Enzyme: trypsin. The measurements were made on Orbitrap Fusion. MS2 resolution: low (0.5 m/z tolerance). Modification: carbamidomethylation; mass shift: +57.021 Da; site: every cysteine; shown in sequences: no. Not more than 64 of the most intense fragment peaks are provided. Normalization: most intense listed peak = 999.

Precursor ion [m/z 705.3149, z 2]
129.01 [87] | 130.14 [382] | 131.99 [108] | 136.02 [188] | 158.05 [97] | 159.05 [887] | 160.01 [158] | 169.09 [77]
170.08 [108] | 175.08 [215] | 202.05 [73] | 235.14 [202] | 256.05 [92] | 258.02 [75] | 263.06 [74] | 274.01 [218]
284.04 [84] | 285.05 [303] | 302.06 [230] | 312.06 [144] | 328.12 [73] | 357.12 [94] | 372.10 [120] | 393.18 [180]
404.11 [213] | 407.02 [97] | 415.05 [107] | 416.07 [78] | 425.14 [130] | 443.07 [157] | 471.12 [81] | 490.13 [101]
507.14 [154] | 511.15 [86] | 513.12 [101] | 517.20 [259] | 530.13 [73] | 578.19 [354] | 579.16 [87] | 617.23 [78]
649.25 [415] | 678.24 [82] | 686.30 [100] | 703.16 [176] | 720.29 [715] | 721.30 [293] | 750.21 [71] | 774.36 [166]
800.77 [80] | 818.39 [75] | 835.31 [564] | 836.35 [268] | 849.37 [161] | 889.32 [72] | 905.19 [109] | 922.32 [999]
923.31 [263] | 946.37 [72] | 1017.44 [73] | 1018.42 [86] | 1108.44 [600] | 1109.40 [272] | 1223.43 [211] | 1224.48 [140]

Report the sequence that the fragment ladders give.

Precursor at m/z 705.3149 and 2+, hence neutral mass 1408.615 Da.

Here is the y series, read from the C-terminus and starting from water plus a proton (19.018):
y1 175.08: +156.06 = R
y3 393.18: +218.10 = tentatively A + F, or A + M(+15.99), or M + S, order unknown
y4 507.14: +113.96 = N
y5 578.19: +71.05 = A
y6 649.25: +71.06 = A
y7 720.29: +71.04 = A
y8 835.31: +115.02 = D
y9 922.32: +87.01 = S
y10 1108.44: +186.12 = W
y11 1223.43: +114.99 = D
Last y ion to whole peptide (MH+): 186.19 = W

b-ion series, N-terminus onward, starting at 1.007 (a proton):
b2 302.06: +301.05 = tentatively D + W, order unknown
b ion 1017.44: +715.38 = unidentified residues
Gap from the last b ion to MH+ - H2O: 374.17 = unidentified residues

Result: WDWSDAAAN[gap 218.10]R, incomplete where a mass is shown.

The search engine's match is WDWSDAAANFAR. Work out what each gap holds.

218.10 = FA (calculated 218.106)
Whole peptide: calculated 1408.616 Da, measured 1408.615.

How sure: 0.99
What each peak is:
175.08  y1
393.18  y3
507.14  y4
578.19  y5
649.25  y6
720.29  y7
835.31  y8
922.32  y9
1108.44  y10
1223.43  y11
302.06  b2
1017.44  b9
158.05  y1-NH3
490.13  y4-NH3
818.39  y8-NH3
284.04  b2-H2O
471.12  b3-NH3
274.01  a2
579.16  y5+i
721.30  y7+i
836.35  y8+i
923.31  y9+i
1109.40  y10+i
1224.48  y11+i